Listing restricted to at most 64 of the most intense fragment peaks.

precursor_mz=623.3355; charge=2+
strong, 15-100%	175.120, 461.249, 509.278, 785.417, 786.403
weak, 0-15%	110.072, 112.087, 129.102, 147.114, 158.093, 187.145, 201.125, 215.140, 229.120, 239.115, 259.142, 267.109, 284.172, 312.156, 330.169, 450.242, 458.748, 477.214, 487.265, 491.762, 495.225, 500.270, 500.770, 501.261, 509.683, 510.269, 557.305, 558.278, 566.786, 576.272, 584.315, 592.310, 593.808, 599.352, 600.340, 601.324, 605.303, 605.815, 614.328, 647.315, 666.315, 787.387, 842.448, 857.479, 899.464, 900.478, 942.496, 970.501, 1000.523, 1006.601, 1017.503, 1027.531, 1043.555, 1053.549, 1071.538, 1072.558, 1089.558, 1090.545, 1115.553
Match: LDTLRADGGATR
Confidence in the match: almost certain, 99%
Mods: none
Molecular formula: C50H88N18O19
Calculated monoisotopic mass: 1244.6473 Da
Error: +7.3 ppm
Backbone bonds with an ion: 10 of 11
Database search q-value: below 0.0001
Neutral mass: 1244.656 Da
Ions assigned:
m/z 509.278: y10(2+)
m/z 461.249: y5
m/z 785.417: b7
m/z 175.120: y1
m/z 614.328: precursor-H2O(2+)
m/z 647.315: y7
m/z 970.501: b10
m/z 899.464: b9
m/z 1071.538: b11
m/z 576.272: y6
m/z 1115.553: y11-NH3
m/z 259.142: y2-NH3
m/z 1000.523: y10-NH3
m/z 229.120: b2
m/z 330.169: b3
m/z 158.093: y1-NH3
m/z 599.352: b5
m/z 500.770: y10-NH3(2+)
m/z 566.786: y11(2+)
m/z 187.145: internal-TL-CO
m/z 558.278: y11-NH3(2+)
m/z 312.156: b3-H2O
m/z 1053.549: b11-H2O
m/z 112.087: Imm-R-NH3
m/z 201.125: a2
m/z 1043.555: a11
m/z 215.140: internal-TL
m/z 500.270: y10-H2O(2+)
m/z 458.748: y9(2+)
m/z 842.448: b8
m/z 450.242: y9-NH3(2+)

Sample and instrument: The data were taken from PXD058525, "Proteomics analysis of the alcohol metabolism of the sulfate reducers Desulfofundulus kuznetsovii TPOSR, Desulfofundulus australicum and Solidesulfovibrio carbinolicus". Experimental condition: material: cells; genotype: wild type; treatment: electron donor: methanol; dose: 20 mM; medium: sulfate basal medium with cobalt and vitamin B12; time: mid-exponential phase. The digestion used trypsin. Fragmentation: HCD; instrument: Orbitrap Exploris 480.